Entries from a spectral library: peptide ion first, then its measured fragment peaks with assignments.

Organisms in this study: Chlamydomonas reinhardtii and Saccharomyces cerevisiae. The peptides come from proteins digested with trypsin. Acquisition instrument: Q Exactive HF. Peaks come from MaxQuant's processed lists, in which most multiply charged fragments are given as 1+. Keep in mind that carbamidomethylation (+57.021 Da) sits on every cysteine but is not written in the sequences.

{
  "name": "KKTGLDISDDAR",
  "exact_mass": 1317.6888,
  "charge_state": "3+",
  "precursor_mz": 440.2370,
  "mass_to_charge": [100.076, 101.071, 101.108, 102.056, 103.039, 110.072, 112.087, 113.071, 115.087, 120.081, 128.072, 129.055, 129.066, 129.102, 130.087, 131.082, 136.076, 141.067, 143.082, 143.118, 145.098, 147.113, 152.071, 157.062, 157.134, 158.093, 159.077, 159.113, 171.115, 173.129, 175.073, 175.119, 183.114, 185.095, 185.166, 186.124, 187.073, 187.145, 199.109, 199.181, 201.124, 203.068, 209.093, 215.141, 223.110, 224.069, 224.095, 229.130, 239.097, 240.172, 241.107, 242.169, 244.167, 246.156, 250.682, 257.103, 257.198, 299.189, 299.681, 308.196, 313.129, 315.147, 318.094, 331.140, 344.158, 356.225, 361.183, 361.241, 365.191, 387.188, 405.176, 430.734, 460.288, 476.210, 500.270, 500.353, 503.292, 514.269, 515.280, 528.351, 543.281, 545.229, 546.218, 563.241, 580.346, 589.328, 590.330, 606.325, 608.347, 618.360, 625.366, 626.351, 634.333, 643.378, 676.327, 721.373, 728.466, 730.409, 791.359, 861.474],
  "abundance": [2, 4, 2, 4, 7, 5, 2, 4, 2, 8, 2, 3, 3, 43, 7, 4, 8, 2, 2, 4, 2, 12, 2, 4, 3, 6, 8, 2, 3, 8, 3, 23, 3, 2, 2, 3, 2, 2, 3, 2, 25, 5, 2, 2, 2, 2, 2, 4, 4, 3, 2, 6, 4, 78, 3, 3, 3, 2, 6, 4, 6, 5, 3, 7, 2, 5, 27, 2, 3, 6, 3, 2, 3, 26, 2, 2, 2, 3, 10, 6, 2, 2, 3, 100, 3, 2, 3, 3, 2, 9, 5, 26, 2, 38, 15, 5, 11, 4, 6, 6],
  "assignment": ["", "", "a1", "", "", "", "Imm-R-NH3", "", "", "", "", "", "", "b2(2+)", "", "internal TG-CO", "", "internal TG-H2O", "", "", "", "", "", "", "", "y1-NH3", "internal TG", "", "b3-NH3(2+)", "internal IS-CO", "internal SD-CO", "y1", "internal IS-H2O", "", "", "", "internal DA", "", "", "", "internal IS", "internal SD", "", "", "", "", "", "y2-NH3", "", "b2-NH3", "", "", "", "y2", "", "", "b2", "", "", "", "", "", "internal SDD", "", "y3-NH3", "", "y3", "", "", "internal TGLD", "", "", "", "y4", "", "a5", "", "", "", "b5", "", "y5-H2O", "y5-NH3", "y5", "", "", "", "", "", "", "b6-H2O", "b6-NH3", "", "b6", "y6", "", "", "", "y7", ""]
}
Confidence: near certain, 99%

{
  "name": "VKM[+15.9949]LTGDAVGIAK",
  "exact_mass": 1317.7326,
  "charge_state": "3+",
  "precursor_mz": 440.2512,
  "mass_to_charge": [92.017, 102.055, 103.021, 103.040, 110.072, 113.060, 115.087, 116.017, 117.055, 120.081, 129.055, 129.066, 129.103, 130.087, 134.993, 135.046, 136.076, 139.075, 141.066, 141.102, 143.070, 143.118, 147.113, 157.134, 158.093, 159.077, 161.009, 167.070, 169.098, 170.118, 171.064, 171.113, 173.130, 175.119, 179.020, 183.065, 183.150, 185.080, 185.128, 185.165, 187.043, 187.097, 187.144, 197.129, 199.180, 200.139, 201.124, 207.114, 215.140, 218.150, 223.404, 228.135, 228.171, 231.115, 242.150, 244.090, 244.165, 245.100, 261.095, 261.127, 288.203, 289.127, 305.121, 315.142, 331.138, 333.154, 343.167, 349.133, 353.218, 377.175, 379.102, 388.256, 393.173, 405.162, 417.216, 423.167, 456.255, 487.325, 531.295, 536.279, 541.270, 547.296, 558.359, 567.289, 571.285, 581.267, 586.358, 617.375, 630.351, 673.388, 687.376, 695.347, 697.361, 709.363, 717.386, 730.407, 733.357, 761.382, 768.400, 832.417],
  "abundance": [15, 6, 10, 40, 20, 7, 6, 8, 6, 28, 19, 7, 84, 24, 11, 7, 68, 8, 7, 9, 6, 35, 50, 42, 8, 8, 9, 8, 9, 11, 6, 26, 6, 45, 8, 10, 6, 7, 19, 6, 7, 7, 10, 7, 13, 16, 20, 21, 6, 55, 16, 8, 8, 6, 14, 6, 8, 20, 15, 9, 13, 18, 11, 14, 12, 15, 13, 16, 6, 10, 6, 100, 21, 8, 6, 17, 8, 30, 12, 11, 10, 6, 14, 12, 15, 8, 13, 7, 7, 10, 8, 64, 9, 62, 8, 24, 7, 7, 10, 9],
  "assignment": ["", "", "", "", "", "", "", "", "", "", "", "", "y1-H2O", "y1-NH3", "", "", "", "", "", "", "", "", "y1", "", "", "", "", "", "", "", "", "", "", "", "", "", "", "", "", "", "", "", "", "", "", "y2-H2O", "y2-NH3", "", "", "y2", "", "internal AVG", "b2", "", "internal GIA", "internal GDA", "y5(2+)", "", "", "", "", "", "", "", "", "", "", "", "", "", "", "y4", "", "", "", "", "", "y5", "", "", "", "", "y6", "", "", "", "", "", "", "y7", "", "", "", "", "", "y8", "", "b7", "", "b8"]
}
Confidence: near certain, 99%

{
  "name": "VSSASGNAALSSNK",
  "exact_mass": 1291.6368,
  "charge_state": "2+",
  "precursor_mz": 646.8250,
  "mass_to_charge": [102.409, 103.021, 103.039, 103.901, 110.071, 112.051, 112.087, 122.081, 129.103, 130.086, 131.082, 134.993, 136.062, 144.953, 147.076, 147.113, 157.061, 159.077, 159.113, 169.098, 175.072, 175.120, 178.054, 185.351, 187.108, 205.035, 210.026, 226.023, 226.119, 228.098, 238.120, 246.108, 256.130, 261.154, 299.173, 327.165, 330.058, 330.136, 348.186, 367.135, 374.010, 399.162, 401.177, 402.181, 435.220, 491.183, 508.205, 517.202, 541.274, 541.766, 544.764, 548.303, 583.246, 585.300, 612.220, 619.340, 689.954, 690.375, 715.410, 788.364, 803.360, 804.413, 861.441, 931.461, 939.071, 944.489, 948.473, 1019.512, 1106.546, 1193.579],
  "abundance": [5, 4, 10, 4, 15, 9, 6, 16, 37, 5, 16, 7, 20, 4, 5, 16, 7, 25, 53, 13, 14, 17, 11, 5, 41, 5, 24, 5, 8, 14, 17, 5, 60, 8, 10, 18, 11, 6, 16, 8, 5, 5, 6, 6, 77, 6, 16, 25, 15, 7, 9, 44, 6, 7, 7, 40, 5, 33, 11, 5, 10, 22, 52, 9, 6, 6, 100, 31, 42, 22],
  "assignment": ["", "", "", "", "", "", "", "", "y1-H2O", "y1-NH3", "internal SA-CO", "", "", "", "internal SS-CO", "y1", "internal SS-H2O", "internal SA", "a2", "b2-H2O", "internal SS", "", "", "", "b2", "", "", "", "", "internal SSA-H2O", "", "internal SSA", "b3-H2O", "y2", "", "b4-H2O", "", "", "y3", "", "", "", "", "", "y4", "", "", "", "", "", "y12-H2O(2+)", "y5", "", "", "", "y6", "", "y7", "", "", "", "y8", "y9", "y10-NH3", "", "", "y10", "y11", "y12", "y13"]
}
Confidence: near certain, 99%